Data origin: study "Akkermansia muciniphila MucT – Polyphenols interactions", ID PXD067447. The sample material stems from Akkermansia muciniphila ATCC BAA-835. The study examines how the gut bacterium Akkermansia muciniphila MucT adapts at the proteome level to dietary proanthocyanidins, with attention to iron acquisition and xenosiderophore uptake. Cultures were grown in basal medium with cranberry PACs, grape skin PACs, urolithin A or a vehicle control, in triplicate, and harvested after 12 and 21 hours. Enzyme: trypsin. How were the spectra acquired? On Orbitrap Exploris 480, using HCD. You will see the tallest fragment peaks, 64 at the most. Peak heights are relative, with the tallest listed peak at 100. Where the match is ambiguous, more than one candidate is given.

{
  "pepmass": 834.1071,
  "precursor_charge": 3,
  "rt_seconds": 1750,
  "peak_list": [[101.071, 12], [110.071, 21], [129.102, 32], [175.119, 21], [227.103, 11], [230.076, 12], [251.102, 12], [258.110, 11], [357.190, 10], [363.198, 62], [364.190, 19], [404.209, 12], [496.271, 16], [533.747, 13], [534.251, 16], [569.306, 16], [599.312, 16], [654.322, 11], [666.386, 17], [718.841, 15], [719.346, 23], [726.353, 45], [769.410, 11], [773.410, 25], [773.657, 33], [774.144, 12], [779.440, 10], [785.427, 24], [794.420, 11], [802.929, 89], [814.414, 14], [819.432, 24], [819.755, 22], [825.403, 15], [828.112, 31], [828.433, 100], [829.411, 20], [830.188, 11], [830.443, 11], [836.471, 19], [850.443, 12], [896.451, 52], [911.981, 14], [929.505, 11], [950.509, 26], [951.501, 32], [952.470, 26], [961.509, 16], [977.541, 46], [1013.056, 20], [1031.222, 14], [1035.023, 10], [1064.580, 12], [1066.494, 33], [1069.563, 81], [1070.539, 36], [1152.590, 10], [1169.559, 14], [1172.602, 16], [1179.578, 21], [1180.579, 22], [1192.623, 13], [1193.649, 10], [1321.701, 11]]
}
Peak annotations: y1+ = 175.119, y3+ = 363.198, y8+ = 896.451, y11+ = 1169.559, y18++ = 951.501, y22++ = 1172.602, b3+ = 357.190, b5+ = 599.312, b7++ = 404.209, b9++ = 496.271, b12++ = 666.386, b15++ = 802.929, b17++ = 911.981, b18++ = 961.509, b20++ = 1069.563, y12-H2O++ = 654.322, b6-NH3+ = 719.346, b15-NH3++ = 794.420, precursor-H2O+++ = 828.112, precursor-NH3+++ = 828.433, imm H = 110.071
Best hit: RAELEHALALARGTDFAVTDTSR (confidence 0.99)
Modified residues: none
Formula: C106H174N34O36
Precursor mass error: +6.6 ppm
Cleavages seen: 11 of 22
Taxon: Akkermansia muciniphila
Residues whose order the peaks leave open: A2-E3, L4-E5, H6-A7, L8-A9, L10-R12, G13-D15, F16-A17, T19-D20, T21-S22